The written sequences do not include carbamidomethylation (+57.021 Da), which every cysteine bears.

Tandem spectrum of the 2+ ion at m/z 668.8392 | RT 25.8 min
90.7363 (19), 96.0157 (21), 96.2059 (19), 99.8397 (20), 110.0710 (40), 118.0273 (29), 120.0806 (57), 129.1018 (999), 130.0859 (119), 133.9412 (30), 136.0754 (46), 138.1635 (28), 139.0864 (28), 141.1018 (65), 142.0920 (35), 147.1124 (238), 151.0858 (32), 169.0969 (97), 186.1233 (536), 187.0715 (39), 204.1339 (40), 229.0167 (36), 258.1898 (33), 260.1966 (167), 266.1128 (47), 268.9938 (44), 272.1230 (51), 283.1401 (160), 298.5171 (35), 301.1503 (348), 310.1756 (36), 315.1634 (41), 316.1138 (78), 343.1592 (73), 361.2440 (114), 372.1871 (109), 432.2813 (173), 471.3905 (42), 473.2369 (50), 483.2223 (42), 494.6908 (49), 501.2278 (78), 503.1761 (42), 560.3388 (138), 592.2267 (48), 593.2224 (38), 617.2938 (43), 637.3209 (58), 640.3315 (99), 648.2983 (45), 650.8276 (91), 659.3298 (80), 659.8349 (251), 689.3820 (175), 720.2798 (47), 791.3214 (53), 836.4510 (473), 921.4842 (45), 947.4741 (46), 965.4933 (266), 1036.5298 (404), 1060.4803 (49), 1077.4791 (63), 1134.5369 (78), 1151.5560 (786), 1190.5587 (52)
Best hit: GKDAEFEQATLK, probability 99%
PTMs: none
Formula: C58H93N15O21
Calculated monoisotopic mass: 1335.6670 Da
Error: -2.4 ppm
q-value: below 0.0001
From protein: 1-acyl-sn-glycerol-3-phosphate acyltransferase (CTI18_11235, A0A2G8I7H5)
Residues: 238-249
Protein's organism: Prevotella intermedia
Observed mass: 1335.664 Da
Ion assignments: 120.0806 is immonium F, 129.1018 is y1-H2O+, 130.0859 is y1-NH3+, 147.1124 is y1+, 169.0969 is b2-NH3+, 186.1233 is b2+, 187.0715 is internal DA, 260.1966 is y2+, 283.1401 is b3-H2O+, 301.1503 is b3+, 315.1634 is internal KDA, 316.1138 is internal DAE, 361.2440 is y3+, 372.1871 is b4+, 432.2813 is y4+, 473.2369 is a5+, 483.2223 is b5-H2O+, 501.2278 is b5+, 560.3388 is y5+, 640.3315 is y11++, 648.2983 is b6+, 659.8349 is p-H2O++, 689.3820 is y6+, 836.4510 is y7+, 947.4741 is y8-H2O+, 965.4933 is y8+, 1036.5298 is y9+, 1077.4791 is b10+, 1134.5369 is y10-NH3+, 1151.5560 is y10+, 1190.5587 is b11+

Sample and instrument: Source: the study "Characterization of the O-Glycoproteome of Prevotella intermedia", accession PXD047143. This sample is of Prevotella intermedia ATCC 25611 = DSM 20706 origin. Proteins were proteolysed with trypsin. The mass spectrometer used for acquisition was Orbitrap Fusion Lumos.